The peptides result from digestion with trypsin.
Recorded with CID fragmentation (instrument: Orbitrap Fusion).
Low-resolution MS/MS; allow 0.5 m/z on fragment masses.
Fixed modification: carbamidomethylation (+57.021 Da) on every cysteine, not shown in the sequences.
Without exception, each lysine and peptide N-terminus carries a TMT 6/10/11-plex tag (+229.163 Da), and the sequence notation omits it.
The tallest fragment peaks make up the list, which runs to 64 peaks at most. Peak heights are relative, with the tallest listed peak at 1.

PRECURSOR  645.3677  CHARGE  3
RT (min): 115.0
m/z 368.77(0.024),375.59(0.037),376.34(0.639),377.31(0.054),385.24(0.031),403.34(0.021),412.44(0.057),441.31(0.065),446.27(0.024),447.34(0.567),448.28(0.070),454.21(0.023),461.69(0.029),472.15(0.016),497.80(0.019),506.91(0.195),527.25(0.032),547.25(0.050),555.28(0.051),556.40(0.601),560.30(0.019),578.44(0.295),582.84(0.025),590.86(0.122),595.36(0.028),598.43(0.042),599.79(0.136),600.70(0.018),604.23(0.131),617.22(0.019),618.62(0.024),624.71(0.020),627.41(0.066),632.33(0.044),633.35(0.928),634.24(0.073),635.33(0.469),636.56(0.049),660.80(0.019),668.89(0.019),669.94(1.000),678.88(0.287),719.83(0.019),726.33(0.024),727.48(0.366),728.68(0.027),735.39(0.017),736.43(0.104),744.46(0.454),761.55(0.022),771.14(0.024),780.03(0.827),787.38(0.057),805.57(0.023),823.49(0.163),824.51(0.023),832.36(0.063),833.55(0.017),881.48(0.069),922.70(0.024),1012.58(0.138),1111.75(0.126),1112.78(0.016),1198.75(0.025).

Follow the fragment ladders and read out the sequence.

With a charge of 3+, the precursor at m/z 645.3677 amounts to 1933.081 Da as a neutral molecule.

y series read C-terminus first; origin at water plus a proton (19.018):
y1 376.34: +357.32 = K(+229.16)
y2 447.34: +71.00 = A
y3 578.44: +131.10 = M
y4 635.33: +56.89 = G
y5 736.43: +101.10 = T
y6 823.49: +87.06 = S
Spacing between the final y ion and MH+: 1110.60 = a stretch of undetermined residues

Reading the b ions from the N-terminus, with a proton (1.007) as the start:
b ion 598.43: +597.42 = a stretch of undetermined residues
b ion 727.48: +129.05 = E
b ion 881.48: +154.00 = a gap, perhaps G + P
b ion 1012.58: +131.10 = M
b ion 1111.75: +99.17 = V
b ion 1198.75: +87.00 = S

Putting the steps together: <597.42>E<154.00>MVSTGMAK. This is not a full sequence.

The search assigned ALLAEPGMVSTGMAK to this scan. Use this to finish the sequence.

597.42: [TMT6plex]-ALLA, 597.405 by calculation
154.00: PG, 154.074 by calculation
Total: 1933.078 Da calculated, 1933.081 Da from the precursor.

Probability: 0.99
Marked peaks: y1 (376.34); y2 (447.34); y3 (578.44); y4 (635.33); y5 (736.43); y5 2+ (368.77); y6 (823.49); y10 2+ (604.23); b4 (598.43); b5 (727.48); b7 (881.48); b7 2+ (441.31); b8 (1012.58); b8 2+ (506.91); b9 (1111.75); b10 (1198.75); b10 2+ (599.79); b12 2+ (678.88); b13 2+ (744.46); b14 2+ (780.03); y10-H2O 2+ (595.36); b10-H2O 2+ (590.86); b12-H2O 2+ (669.94); y1 13C (377.31); y2 13C (448.28); b5 13C (728.68); b9 13C (1112.78)